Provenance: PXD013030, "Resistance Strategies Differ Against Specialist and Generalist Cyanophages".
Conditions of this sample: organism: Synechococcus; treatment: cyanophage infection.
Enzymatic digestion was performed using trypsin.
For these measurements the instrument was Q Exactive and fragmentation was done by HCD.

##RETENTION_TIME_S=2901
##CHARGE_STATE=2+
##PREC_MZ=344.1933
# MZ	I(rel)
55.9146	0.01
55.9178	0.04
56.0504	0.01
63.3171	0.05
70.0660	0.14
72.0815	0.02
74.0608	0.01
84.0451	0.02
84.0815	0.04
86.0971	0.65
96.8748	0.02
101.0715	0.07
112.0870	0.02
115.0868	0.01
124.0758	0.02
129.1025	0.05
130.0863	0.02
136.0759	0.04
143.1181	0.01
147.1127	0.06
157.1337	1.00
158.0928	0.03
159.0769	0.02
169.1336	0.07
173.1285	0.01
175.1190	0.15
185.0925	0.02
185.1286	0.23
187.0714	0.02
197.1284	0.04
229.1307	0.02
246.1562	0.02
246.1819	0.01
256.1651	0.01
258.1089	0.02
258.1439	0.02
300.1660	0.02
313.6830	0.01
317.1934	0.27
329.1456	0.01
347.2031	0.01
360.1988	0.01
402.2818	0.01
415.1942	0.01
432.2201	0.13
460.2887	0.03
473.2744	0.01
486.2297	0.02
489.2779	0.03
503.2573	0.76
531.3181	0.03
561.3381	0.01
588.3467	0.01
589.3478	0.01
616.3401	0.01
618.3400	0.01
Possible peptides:
- AIADAAR (more likely than not)
- ALADAAR (less likely)
Labelled peaks, assuming the first: 175.1190 -> y1 +R, 246.1562 -> y2 +A, 317.1934 -> y3 +A, 432.2201 -> y4 +D, 503.2573 -> y5 +A, 616.3401 -> y6 +I, 185.1286 -> b2 +AI, 256.1651 -> b3 +A, 158.0928 -> y1-NH3, 229.1307 -> y2-NH3, 300.1660 -> y3-NH3, 415.1942 -> y4-NH3, 486.2297 -> y5-NH3, 157.1337 -> a2, 159.0769 -> internal AD-CO, 187.0714 -> internal AD, 258.1089 -> internal ADA, 329.1456 -> internal ADAA, 86.0971 -> imm. L/I, 112.0870 -> imm. R-NH3